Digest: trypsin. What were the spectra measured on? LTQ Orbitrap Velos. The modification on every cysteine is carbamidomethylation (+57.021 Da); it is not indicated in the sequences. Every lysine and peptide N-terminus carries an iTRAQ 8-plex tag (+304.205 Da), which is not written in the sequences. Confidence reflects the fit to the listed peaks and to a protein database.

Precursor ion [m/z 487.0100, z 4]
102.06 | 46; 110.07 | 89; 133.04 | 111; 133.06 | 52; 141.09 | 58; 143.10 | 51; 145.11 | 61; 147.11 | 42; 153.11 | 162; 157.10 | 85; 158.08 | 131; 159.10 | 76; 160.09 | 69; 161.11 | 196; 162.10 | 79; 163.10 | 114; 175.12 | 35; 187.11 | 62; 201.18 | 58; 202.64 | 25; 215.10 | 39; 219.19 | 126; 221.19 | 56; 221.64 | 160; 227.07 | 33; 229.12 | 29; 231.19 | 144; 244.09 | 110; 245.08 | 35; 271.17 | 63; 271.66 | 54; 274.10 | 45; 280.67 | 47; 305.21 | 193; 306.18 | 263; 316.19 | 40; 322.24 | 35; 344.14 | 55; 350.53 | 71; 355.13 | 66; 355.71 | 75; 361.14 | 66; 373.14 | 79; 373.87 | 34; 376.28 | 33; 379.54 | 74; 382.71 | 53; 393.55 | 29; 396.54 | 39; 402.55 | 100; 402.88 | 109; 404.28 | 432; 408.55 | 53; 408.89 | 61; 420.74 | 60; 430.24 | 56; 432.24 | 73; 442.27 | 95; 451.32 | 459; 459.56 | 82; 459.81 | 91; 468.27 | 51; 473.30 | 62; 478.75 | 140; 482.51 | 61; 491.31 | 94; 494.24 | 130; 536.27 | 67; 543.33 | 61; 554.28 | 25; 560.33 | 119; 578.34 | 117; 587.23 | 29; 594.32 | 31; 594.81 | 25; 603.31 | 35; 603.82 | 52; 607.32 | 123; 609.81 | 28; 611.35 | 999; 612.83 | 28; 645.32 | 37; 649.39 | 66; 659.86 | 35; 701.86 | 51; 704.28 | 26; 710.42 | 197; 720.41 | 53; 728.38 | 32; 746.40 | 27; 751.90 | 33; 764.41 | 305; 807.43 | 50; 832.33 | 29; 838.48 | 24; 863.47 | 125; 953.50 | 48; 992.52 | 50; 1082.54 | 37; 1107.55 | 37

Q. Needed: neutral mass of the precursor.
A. Taking the proton mass 1.00728 off the m/z and then multiplying by 4 gives 1944.011 Da.

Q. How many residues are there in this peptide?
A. Length: 12 residues.

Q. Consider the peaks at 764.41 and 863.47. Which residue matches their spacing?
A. Gap of 99.06 observed, consistent with residue mass 99.07 for valine (V).

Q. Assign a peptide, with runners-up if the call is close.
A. VSSADVEDQVCK
Probability: 99%

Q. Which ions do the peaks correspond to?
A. 451.32 (y1 +K), 611.35 (y2 +C), 306.18 (y2^2+), 710.42 (y3 +V), 355.71 (y3^2+), 838.48 (y4 +Q), 953.50 (y5 +D), 1082.54 (y6 +E), 404.28 (b1 +V), 491.31 (b2 +S), 578.34 (b3 +S), 649.39 (b4 +A), 764.41 (b5 +D), 863.47 (b6 +V), 992.52 (b7 +E), 1107.55 (b8 +D), 594.32 (y2-NH3), 473.30 (b2-H2O), 560.33 (b3-H2O), 746.40 (b5-H2O), 482.51 (p-H2O^4+), 187.11 (int. DV-CO), 215.10 (int. DV), 227.07 (int. ED-H2O), 229.12 (int. VE), 244.09 (int. DQ), 245.08 (int. ED), 274.10 (int. SAD), 344.14 (int. DVE), 355.13 (int. EDQ-H2O), 361.14 (int. SSAD), 373.14 (int. EDQ), 102.06 (imm. E), 133.04 (imm. C(cam)), 305.21 (whole tag)

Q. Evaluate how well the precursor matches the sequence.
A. By calculation the m/z is 487.0094, which means an error of +1.3 ppm.